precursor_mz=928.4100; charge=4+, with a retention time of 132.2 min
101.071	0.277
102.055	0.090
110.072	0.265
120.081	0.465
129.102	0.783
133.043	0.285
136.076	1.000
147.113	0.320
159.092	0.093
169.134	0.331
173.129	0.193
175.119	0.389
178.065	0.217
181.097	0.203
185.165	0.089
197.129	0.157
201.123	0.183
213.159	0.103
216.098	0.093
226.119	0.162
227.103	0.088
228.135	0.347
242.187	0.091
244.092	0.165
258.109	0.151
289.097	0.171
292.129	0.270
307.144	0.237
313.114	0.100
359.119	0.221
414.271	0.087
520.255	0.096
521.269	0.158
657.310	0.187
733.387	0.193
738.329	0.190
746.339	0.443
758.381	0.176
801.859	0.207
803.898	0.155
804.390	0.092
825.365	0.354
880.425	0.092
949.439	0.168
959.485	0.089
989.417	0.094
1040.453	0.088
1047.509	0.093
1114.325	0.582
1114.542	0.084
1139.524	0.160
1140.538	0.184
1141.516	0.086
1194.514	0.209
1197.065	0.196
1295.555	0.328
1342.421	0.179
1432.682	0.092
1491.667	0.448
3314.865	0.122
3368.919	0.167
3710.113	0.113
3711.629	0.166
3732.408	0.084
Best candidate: KLEQSFM(+15.99)C(+57.02)VC(+57.02)C(+57.02)QELVYQPVTTEC(+57.02)FHNVC(+57.02)K
Estimated probability: 90%
Chemical formula: C157H244N42O50S6; Mass error: -1.5 ppm; Share of listed intensity explained: 46%; Backbone bonds with an ion: 13 of 28; Source protein: E3 ubiquitin-protein ligase UHRF2 (UHRF2, Q96PU4); Residues: 726-754
Marked peaks: {"imm(Y)": 136.076, "y1-H2O": 129.102, "imm(F)": 120.081, "y12": 1491.667, "y12^2": 746.339, "y10": 1295.555, "y1": 147.113, "imm(C(cam))": 133.043, "imm(Q)": 101.071, "imm(H)": 110.072, "y2": 307.144, "y9": 1194.514, "y13-NH3^2": 801.859, "b6": 733.387, "y5": 657.310, "b9": 1139.524, "y4": 520.255, "b7": 880.425, "y6": 804.390, "b2": 242.187, "imm(E)": 102.055, "b8": 1040.453}

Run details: Taxonomy: Homo sapiens. Proteolysis: trypsin. The fragments were produced by HCD.